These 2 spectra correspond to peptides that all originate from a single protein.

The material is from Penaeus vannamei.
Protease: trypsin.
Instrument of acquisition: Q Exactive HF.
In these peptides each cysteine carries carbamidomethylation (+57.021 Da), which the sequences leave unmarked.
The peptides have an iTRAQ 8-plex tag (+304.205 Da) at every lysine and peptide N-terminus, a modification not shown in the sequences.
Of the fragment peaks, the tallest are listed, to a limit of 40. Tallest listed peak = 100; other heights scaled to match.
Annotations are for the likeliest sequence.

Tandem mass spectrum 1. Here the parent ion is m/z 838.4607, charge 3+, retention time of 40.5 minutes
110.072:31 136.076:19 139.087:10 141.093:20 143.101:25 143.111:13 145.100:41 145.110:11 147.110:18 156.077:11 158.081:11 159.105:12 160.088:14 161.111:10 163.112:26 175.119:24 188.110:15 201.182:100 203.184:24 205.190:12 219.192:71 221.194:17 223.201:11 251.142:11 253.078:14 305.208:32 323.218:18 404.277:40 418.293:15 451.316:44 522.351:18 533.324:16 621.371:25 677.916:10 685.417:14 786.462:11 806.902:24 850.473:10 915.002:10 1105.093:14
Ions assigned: 136.076 [immonium Y] | 404.277 [b1] | 451.316 [y1] | 522.351 [y2] | 533.324 [b2] | 621.371 [b5++] | 677.916 [b6++] | 685.417 [y3] | 850.473 [b9++] | 915.002 [b10++]
Peptide: VEKFELSEEEYAK
Reliability: 90%

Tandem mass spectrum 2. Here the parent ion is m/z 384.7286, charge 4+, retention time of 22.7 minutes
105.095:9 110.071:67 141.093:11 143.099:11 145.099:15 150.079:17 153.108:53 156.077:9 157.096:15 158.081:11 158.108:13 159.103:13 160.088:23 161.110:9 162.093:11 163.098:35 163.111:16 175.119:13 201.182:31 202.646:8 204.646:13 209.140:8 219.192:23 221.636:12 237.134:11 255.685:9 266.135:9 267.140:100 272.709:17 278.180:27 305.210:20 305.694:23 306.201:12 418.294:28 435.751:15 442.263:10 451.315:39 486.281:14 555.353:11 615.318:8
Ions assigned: 110.071 [immonium H] | 278.180 [b2++] | 305.210 [intact tag] | 418.294 [b1] | 435.751 [b5++] | 451.315 [y1] | 555.353 [b2]
Peptide: IHVTDNTK
Reliability: 95%

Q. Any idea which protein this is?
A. CAP-Gly domain-containing protein (C7M84_013126, A0A3R7PEQ3).

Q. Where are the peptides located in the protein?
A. IHVTDNTK (178-185), VEKFELSEEEYAK (196-208).

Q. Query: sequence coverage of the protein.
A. The protein has 336 residues and they cover 21 of them (6%).